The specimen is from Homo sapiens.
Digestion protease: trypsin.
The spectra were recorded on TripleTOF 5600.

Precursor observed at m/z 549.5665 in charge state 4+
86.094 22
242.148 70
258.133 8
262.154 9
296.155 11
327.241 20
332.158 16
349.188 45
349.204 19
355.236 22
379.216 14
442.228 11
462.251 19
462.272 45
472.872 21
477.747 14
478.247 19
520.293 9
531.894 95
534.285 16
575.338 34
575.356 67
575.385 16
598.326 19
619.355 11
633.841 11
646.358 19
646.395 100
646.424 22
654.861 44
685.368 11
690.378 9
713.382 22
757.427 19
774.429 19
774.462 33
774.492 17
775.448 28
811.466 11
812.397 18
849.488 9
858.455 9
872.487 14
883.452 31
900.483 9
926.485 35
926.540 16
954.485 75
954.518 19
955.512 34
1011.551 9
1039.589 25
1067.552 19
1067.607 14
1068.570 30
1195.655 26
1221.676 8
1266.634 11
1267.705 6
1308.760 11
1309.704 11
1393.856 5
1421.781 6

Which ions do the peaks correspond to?
y2 +SR = 262.154; y3 +S = 349.188; y4 +L = 462.272; y5 +L = 575.356; y6 +A = 646.395; y7 +Q = 774.462; y17++ = 872.487; b3 +AGL = 242.148; b4 +L = 355.236; b9 = 849.488; b13++ = 619.355; b14++ +A = 654.861; b15 +I = 1421.781; b16++ +Q = 775.448; y3-NH3 = 332.158; y7-NH3 = 757.427; y7-NH3++ = 379.216; b14-NH3++ = 646.358; a4 = 327.241; L/I immonium = 86.094

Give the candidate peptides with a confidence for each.
AGLLPSGPRPGYAAIQALLSSR [99%]

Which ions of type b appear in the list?
b3, b4, b9, b13, b14, b15 and b16.

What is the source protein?
NADPH:adrenodoxin oxidoreductase, mitochondrial (FDXR, P22570), residues 427 to 448.